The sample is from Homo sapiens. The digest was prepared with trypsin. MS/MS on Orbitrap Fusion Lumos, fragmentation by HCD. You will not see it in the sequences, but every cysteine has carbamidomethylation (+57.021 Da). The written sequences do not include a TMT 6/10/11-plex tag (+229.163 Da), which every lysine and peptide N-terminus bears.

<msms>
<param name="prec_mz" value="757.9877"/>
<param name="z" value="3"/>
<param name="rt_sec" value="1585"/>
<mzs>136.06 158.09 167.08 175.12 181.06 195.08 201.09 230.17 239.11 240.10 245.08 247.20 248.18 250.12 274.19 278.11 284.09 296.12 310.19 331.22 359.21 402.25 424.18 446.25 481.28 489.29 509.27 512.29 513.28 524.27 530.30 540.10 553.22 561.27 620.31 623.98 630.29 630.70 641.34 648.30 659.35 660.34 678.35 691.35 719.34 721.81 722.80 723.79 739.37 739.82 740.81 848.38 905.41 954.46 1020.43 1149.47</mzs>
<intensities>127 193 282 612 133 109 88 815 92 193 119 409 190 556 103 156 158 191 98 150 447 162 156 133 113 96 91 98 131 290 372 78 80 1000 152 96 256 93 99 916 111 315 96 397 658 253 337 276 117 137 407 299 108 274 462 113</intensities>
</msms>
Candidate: ESDSAEGDEAES(+79.97)PEQQVR 99%
PTMs: phosphorylation on S12; Elemental formula: C84[13C]4H140N24[15N]O43P; Monoisotopic mass: 2270.9379 Da; Mass error: +1.5 ppm; From protein: DENN domain-containing protein 1A (DENND1A, Q8TEH3); Residues: 535-552; Stretches of unproven order: A10-P13
Peak annotations:
- y1-NH3, 158.09
- y1, 175.12
- internal AE, 201.09
- tag ion, 230.17
- internal DE, 245.08
- y2, 274.19
- a1, 331.22
- b1, 359.21
- y3, 402.25
- b2, 446.25
- y4-H2O, 512.29
- y4-NH3, 513.28
- y4, 530.30
- b3, 561.27
- a4, 620.31
- b4-H2O, 630.29
- y5-H2O, 641.34
- b4, 648.30
- y5, 659.35
- a5, 691.35
- b5, 719.34
- y6-NH3, 739.37
- b6, 848.38
- b7, 905.41
- y8-H3PO4, 954.46
- b8, 1020.43
- b9, 1149.47